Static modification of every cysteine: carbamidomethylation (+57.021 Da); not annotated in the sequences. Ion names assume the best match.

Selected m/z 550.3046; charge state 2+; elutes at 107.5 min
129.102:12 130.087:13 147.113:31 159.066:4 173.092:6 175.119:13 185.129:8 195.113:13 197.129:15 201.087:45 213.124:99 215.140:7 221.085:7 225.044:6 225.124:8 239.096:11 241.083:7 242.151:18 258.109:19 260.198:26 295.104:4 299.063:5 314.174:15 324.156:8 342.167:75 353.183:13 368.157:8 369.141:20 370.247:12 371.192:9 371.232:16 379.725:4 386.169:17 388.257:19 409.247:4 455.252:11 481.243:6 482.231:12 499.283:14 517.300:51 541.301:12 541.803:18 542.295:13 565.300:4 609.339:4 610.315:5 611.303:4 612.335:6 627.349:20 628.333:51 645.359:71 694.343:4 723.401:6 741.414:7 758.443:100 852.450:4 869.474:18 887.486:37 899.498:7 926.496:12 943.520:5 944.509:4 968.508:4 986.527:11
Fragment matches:
129.10: y1-H2O
130.09: y1-NH3
147.11: y1
173.09: internal-AE-CO
185.13: a2
195.11: b2-H2O
201.09: internal-AE
213.12: b2
242.15: internal-LQ
258.11: internal-QE
260.20: y2
314.17: a3
324.16: b3-H2O
342.17: b3
353.18: internal-ELQ-H2O
368.16: internal-QEQ-H2O
370.25: y3-H2O
371.19: internal-ELQ
371.23: y3-NH3
379.73: y6 2+
386.17: internal-QEQ
388.26: y3
455.25: b4
517.30: y4
541.30: prec-H2O 2+
565.30: b5-H2O
627.35: y5-H2O
628.33: y5-NH3
645.36: y5
694.34: b6-H2O
741.41: y6-NH3
758.44: y6
869.47: y7-H2O
887.49: y7
Candidates, best first: {"[Formyl]-LAELQEQLK": 0.45}
Neutral mass: 1098.595 Da

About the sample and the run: The sample under study is from Homo sapiens. The sample: strain: HEK293T; material: Myc-BRD4 immunoprecipitate gel band; genotype: overexpression of Myc-BRD4. The peptides come from proteins digested with trypsin. Run on Orbitrap Fusion Lumos, fragmented with HCD.